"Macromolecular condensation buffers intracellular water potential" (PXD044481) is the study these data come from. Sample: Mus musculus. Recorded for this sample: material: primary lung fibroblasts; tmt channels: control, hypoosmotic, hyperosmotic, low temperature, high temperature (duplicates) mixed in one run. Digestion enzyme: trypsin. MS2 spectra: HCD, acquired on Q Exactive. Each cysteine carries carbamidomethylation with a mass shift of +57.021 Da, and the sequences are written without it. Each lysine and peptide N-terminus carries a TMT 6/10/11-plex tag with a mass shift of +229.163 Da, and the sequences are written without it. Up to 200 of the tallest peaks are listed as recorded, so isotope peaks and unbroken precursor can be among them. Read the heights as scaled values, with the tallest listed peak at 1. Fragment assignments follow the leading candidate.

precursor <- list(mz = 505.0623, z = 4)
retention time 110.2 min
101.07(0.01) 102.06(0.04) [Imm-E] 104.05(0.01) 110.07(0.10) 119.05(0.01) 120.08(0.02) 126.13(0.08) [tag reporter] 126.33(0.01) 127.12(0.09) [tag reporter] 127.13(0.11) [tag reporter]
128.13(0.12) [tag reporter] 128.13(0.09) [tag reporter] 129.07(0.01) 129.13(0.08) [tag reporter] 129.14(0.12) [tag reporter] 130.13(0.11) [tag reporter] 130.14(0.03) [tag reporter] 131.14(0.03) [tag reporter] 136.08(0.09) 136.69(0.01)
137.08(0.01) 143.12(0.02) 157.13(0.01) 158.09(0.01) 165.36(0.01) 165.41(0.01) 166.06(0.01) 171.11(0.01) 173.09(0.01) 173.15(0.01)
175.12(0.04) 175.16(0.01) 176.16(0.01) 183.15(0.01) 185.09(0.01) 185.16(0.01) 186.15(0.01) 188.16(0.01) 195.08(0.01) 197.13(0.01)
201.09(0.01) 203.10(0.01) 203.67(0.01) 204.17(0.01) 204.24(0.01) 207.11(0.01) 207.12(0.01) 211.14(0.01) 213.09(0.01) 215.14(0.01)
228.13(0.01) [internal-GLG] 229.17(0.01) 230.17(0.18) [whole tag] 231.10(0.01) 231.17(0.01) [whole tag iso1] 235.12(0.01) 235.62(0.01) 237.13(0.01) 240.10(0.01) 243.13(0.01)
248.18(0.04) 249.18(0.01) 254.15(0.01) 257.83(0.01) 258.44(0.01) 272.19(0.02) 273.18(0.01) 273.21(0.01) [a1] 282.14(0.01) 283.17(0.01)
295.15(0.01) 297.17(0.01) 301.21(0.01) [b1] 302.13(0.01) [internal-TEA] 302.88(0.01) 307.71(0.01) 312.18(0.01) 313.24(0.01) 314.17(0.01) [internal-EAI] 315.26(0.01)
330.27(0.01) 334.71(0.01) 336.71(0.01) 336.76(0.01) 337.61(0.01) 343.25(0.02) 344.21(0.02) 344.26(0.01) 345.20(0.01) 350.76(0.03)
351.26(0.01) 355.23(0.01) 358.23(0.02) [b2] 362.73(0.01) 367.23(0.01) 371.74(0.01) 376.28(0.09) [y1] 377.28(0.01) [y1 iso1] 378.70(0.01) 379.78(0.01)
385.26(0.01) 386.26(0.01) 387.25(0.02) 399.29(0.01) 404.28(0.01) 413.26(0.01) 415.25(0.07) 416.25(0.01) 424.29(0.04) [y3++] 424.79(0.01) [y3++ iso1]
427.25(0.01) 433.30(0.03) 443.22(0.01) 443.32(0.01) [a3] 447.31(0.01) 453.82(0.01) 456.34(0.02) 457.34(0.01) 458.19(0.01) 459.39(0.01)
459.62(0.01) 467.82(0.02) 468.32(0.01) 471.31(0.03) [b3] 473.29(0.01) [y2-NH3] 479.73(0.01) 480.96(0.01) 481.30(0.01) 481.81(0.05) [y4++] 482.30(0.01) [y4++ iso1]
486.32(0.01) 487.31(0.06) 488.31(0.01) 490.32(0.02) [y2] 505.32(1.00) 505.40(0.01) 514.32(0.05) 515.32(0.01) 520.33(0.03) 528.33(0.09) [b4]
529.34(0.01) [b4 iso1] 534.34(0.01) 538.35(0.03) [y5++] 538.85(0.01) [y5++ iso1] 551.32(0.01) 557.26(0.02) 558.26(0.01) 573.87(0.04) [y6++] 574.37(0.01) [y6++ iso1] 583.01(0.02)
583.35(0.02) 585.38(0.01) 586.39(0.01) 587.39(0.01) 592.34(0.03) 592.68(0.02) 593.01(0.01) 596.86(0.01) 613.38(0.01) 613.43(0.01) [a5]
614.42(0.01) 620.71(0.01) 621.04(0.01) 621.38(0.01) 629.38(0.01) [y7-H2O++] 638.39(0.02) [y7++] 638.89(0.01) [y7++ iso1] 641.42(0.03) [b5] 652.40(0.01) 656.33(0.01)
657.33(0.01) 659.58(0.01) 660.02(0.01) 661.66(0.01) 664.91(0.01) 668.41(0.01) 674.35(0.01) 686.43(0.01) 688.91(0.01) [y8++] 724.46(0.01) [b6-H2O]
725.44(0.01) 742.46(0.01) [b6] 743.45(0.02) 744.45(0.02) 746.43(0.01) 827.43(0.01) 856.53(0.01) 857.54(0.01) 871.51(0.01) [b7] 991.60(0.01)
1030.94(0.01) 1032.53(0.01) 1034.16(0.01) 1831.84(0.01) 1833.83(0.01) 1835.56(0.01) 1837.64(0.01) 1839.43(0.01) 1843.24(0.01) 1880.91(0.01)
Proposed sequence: AGLGLTEAIDKNK
Reliability: 0.99
Elemental formula: C81[13C]12H160N19[15N]3O26
Calculated mass: 2016.2188 Da
Mass error: +0.7 ppm
Backbone bonds with an ion: 12 of 12
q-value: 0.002
Precursor neutral mass: 2016.220 Da
Residues the ladder does not order: none